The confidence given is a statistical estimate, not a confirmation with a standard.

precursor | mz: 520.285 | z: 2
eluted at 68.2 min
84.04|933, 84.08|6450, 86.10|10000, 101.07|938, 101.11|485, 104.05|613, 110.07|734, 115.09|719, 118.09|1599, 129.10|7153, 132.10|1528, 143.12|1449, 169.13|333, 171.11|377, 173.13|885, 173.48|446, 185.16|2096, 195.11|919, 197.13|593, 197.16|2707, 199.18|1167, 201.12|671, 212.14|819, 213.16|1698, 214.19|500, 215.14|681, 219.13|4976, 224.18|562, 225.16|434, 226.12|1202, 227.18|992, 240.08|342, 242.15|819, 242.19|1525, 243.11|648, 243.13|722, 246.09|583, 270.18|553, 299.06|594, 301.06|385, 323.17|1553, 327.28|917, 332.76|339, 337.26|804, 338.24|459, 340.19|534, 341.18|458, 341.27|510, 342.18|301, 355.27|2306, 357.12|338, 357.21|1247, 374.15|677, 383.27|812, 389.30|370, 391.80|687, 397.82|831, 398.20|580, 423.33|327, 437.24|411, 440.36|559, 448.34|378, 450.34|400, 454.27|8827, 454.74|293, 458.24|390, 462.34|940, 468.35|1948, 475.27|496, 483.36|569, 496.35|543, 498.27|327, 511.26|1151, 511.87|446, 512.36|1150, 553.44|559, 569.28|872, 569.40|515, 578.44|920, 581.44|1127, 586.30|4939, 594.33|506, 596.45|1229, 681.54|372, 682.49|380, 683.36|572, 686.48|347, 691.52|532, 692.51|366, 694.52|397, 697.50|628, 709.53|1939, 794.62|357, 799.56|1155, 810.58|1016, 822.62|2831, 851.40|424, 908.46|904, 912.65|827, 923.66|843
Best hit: VLMNQPPQI
Chance of being right: 0.99
PTMs: none | Molecular formula: C46H78N12O13S | Calculated monoisotopic mass: 1038.5532 Da | Matched intensity: 34% | Backbone bonds with an ion: 5 of 8 | Neutral mass: 1038.555 Da | Residues the ladder does not order: V1-L2, M3-N4, P7-Q8
Fragment assignments: 132.10 -> y1+ +I; 357.21 -> y3+ +PQ; 454.27 -> y4+ +P; 213.16 -> b2+ +VL; 458.24 -> b4+ +MN; 586.30 -> b5+ +Q; 683.36 -> b6+ +P; 908.46 -> b8+ +PQ; 242.15 -> y2-H2O+; 243.13 -> y2-NH3+; 340.19 -> y3-NH3+; 437.24 -> y4-NH3+; 569.28 -> b5-NH3+; 185.16 -> a2+; 323.17 -> int QPP; 374.15 -> int MNQ; 84.04 -> immonium Q-NH3; 86.10 -> immonium L/I; 101.07 -> immonium Q; 104.05 -> immonium M
Looks chimeric with: KIIKIIITV/2 at m/z 520.88, with 118.09 -> y1+; 219.13 -> y2+; 242.19 -> b2+; 355.27 -> b3+; 483.36 -> b4+; 596.45 -> b5+; 686.48 -> y6+; 709.53 -> b6+; 799.56 -> y7+; 822.62 -> b7+; 912.65 -> y8+; 923.66 -> b8+

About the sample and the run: Source organism: Homo sapiens. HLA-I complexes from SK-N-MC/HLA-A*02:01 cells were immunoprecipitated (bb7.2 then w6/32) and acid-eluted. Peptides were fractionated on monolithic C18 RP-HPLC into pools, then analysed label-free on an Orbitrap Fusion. Sample conditions: run type: fraction series; strain: SK-N-MC expressing HLA-A*02:01; material: cells; health: Ewing sarcoma; treatment: interferon gamma; dose: 100 IU/mL; time: 24 h; extract: HLA class I peptides (bb7.2 immunoprecipitation); fraction: 8. These are peptides measured without any protease digest. Recorded with HCD fragmentation (instrument: Orbitrap Fusion).